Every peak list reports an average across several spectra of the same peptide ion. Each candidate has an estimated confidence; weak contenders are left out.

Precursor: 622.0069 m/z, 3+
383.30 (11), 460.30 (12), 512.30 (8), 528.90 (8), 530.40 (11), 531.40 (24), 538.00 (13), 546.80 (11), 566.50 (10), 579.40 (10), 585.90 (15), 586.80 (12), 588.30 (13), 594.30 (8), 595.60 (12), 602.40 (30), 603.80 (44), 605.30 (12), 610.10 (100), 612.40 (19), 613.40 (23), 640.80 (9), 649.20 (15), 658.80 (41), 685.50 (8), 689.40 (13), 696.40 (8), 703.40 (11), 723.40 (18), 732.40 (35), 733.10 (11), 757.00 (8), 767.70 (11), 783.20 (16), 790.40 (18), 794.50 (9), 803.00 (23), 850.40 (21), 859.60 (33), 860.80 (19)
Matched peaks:
y4	460.30
y5 +A	531.40
y6 +A	602.40
y7 +S	689.40
y8 +T	790.40
y13^2+	658.80
y14^2+ +F	732.40
y15^2+ +T	783.20
b10^2+	538.00
b11^2+ +T	588.30
b15^2+	767.70
b16^2+ +A	803.00
b17^2+ +L	859.60
b10-H2O^2+	528.90
Candidates:
  EVATFTQLALTSAAEALK (firm)
PTMs: none; Molecular formula: C83H138N20O28; Theoretical neutral mass: 1862.9989 Da; Protein match: Putative 3-oxoacyl-[acyl-carrier-protein] synthase, mitochondrial (SPBC887.13c, O94297); Protein positions: 75-92

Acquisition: The analysed material came from Schizosaccharomyces pombe. These are CID spectra. Fragment m/z values are accurate only to about 0.5.